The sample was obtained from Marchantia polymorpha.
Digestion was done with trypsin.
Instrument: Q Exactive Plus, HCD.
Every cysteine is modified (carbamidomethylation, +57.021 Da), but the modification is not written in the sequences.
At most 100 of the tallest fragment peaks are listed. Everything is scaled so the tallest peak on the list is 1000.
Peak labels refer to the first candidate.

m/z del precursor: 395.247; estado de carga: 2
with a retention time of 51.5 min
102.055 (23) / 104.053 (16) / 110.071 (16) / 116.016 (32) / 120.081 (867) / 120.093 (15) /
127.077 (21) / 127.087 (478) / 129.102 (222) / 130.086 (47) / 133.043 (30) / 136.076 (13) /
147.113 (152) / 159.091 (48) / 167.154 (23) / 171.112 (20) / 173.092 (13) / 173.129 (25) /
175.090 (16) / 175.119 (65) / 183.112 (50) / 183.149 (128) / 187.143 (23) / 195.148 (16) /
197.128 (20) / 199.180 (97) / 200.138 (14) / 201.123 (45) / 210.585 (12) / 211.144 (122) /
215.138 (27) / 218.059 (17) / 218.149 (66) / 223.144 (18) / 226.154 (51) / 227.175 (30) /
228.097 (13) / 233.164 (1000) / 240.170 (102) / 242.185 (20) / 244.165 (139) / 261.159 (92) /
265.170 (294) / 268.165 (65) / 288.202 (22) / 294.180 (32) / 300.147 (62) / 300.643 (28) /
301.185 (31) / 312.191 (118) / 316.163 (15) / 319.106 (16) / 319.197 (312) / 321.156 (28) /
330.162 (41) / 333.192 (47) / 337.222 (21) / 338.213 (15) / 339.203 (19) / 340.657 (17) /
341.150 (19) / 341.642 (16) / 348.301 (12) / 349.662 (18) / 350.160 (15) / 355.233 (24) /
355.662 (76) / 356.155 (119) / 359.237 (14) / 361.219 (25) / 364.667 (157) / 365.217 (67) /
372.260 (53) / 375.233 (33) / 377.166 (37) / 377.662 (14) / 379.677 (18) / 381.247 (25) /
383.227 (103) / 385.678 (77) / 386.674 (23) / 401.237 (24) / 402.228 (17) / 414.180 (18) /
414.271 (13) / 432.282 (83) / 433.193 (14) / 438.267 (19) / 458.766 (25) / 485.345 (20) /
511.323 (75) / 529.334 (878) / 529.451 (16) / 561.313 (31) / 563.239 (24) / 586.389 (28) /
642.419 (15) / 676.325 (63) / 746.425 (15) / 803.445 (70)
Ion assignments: 147.11 -> y1 +K; 218.15 -> y2 +A; 319.20 -> y3 +T; 432.28 -> y4 +L; 529.33 -> y5 +P; 265.17 -> y5²⁺; 642.42 -> y6 +I; 261.16 -> b2 +FI; 129.10 -> y1-H2O; 130.09 -> y1-NH3; 200.14 -> y2-H2O; 201.12 -> y2-NH3; 301.19 -> y3-H2O; 414.27 -> y4-H2O; 511.32 -> y5-H2O; 233.16 -> a2; 173.09 -> internal-TA; 183.15 -> internal-IP-CO; 187.14 -> internal-LT-CO; 197.13 -> internal-LT-H2O; 211.14 -> internal-IP; 215.14 -> internal-LT; 294.18 -> internal-PLT-H2O; 312.19 -> internal-PLT; 383.23 -> internal-PLTA; 120.08 -> imm. F
Proposed sequence: FIPLTAK
Probability: 99%
Other contenders: nothing close
Matched intensity: 61%
Backbone bonds with an ion: 6 of 6
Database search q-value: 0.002
From protein: ThiC-associated domain-containing protein (AXG93_1278s1140, A0A176WS42)
Species: Marchantia polymorpha
Precursor neutral mass: 788.479 Da
Residues the ladder does not order: none